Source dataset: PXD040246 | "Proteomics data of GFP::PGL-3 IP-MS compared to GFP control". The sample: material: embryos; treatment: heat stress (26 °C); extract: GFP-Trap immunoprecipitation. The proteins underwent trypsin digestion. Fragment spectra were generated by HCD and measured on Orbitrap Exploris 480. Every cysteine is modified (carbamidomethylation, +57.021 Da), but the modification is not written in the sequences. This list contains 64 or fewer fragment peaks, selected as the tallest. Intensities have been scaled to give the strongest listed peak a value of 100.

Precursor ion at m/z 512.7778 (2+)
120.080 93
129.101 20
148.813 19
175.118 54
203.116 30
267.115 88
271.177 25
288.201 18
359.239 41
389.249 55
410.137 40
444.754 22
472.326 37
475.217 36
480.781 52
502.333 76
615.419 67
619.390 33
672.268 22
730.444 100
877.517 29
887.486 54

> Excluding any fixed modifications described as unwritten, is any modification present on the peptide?
Modified: yes (oxidation on M1).

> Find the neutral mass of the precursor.
Taking the proton mass 1.00728 off the m/z and then multiplying by 2 gives 1023.541 Da.

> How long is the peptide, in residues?
8 residues long.

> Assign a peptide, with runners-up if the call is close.
M[+15.9949]FDIITLR
Confidence: 99%

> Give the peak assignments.
  730.444 y6
  120.080 imm(F)
  267.115 a2
  502.333 y4
  615.419 y5
  389.249 y3
  175.118 y1
  480.781 parent-CH4SO 2+
  410.137 b3
  877.517 y7
  271.177 y2-NH3
  288.201 y2

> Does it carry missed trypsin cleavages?
No.

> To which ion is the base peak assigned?
Identity of m/z 730.444: y6 - the last 6 residues (DIITLR), charge 1+.

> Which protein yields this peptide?
Trafficking protein particle complex subunit 5 (trpp-5, Q9NA81), residues 60 to 67.

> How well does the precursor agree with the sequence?
Against the calculated m/z of 512.7784, the error is -1.2 ppm.